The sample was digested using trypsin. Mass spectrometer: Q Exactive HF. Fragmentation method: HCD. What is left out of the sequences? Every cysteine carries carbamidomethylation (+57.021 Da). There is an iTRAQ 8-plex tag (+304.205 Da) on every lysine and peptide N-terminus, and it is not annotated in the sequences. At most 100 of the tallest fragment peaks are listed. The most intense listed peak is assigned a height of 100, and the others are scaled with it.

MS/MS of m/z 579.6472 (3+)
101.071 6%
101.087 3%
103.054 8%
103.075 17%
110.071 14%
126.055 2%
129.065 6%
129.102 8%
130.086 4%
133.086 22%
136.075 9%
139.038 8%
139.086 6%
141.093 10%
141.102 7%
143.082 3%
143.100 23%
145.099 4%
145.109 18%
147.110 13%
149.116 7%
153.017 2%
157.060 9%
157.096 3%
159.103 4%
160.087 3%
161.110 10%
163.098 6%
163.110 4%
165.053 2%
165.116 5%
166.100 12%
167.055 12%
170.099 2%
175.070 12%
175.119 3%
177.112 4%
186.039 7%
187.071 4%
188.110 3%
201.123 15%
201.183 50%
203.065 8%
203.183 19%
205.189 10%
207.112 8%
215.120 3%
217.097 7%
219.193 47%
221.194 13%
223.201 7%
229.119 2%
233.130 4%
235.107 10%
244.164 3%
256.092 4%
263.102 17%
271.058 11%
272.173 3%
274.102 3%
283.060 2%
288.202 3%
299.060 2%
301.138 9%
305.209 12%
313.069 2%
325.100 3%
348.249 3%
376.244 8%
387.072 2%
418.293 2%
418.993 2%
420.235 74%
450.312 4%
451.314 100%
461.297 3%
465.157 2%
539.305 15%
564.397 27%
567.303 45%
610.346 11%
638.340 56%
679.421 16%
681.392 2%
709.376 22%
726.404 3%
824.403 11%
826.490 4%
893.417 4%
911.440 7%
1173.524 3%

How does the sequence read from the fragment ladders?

Charge 3+ and m/z 579.6472 put the neutral mass of the precursor at 1735.920 Da.

Series: y; read from: C-terminus; start: water plus a proton (19.018):
y1 451.314: +432.296 = K(+304.21)
y2 564.397: +113.083 = L/I
y3 679.421: +115.024 = D
y4 826.490: +147.069 = F
MH+ minus the last y ion: 910.44 = a gap (residues unknown)

Start at 1.007 (a proton) and follow the b series from the N-terminus:
b1 420.235: +419.228 = D with the terminal +304.21
b2 567.303: +147.068 = F
b3 638.340: +71.037 = A
b4 709.376: +71.036 = A
b5 824.403: +115.027 = perhaps D
b6 911.440: +87.037 = S
b8 1173.524: +262.084 = possibly D + F, or M + M (order not shown)
Beyond the last b ion, up to the whole peptide (MH+, less water): 545.39 = possibly K(+304.21) + L/I (order not shown)

These steps get as far as DFAA[gap 115.027]SFDLK, leaving the gaps open. Each L may be isoleucine.

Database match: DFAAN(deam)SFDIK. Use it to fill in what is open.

115.027 Da is N(deam), whose residues add up to 115.027.
Its calculated mass is 1735.924 Da, and the precursor gives 1735.920.

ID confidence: 99%
Annotated peaks:
451.31  y1
564.40  y2
679.42  y3
826.49  y4
420.24  b1
567.30  b2
638.34  b3
709.38  b4
824.40  b5
911.44  b6
1173.52  b8
893.42  b6-H2O
539.31  a2
610.35  a3
256.09  internal AN(deam)S-H2O
274.10  internal AN(deam)S
465.16  internal N(deam)SFD
305.21  intact tag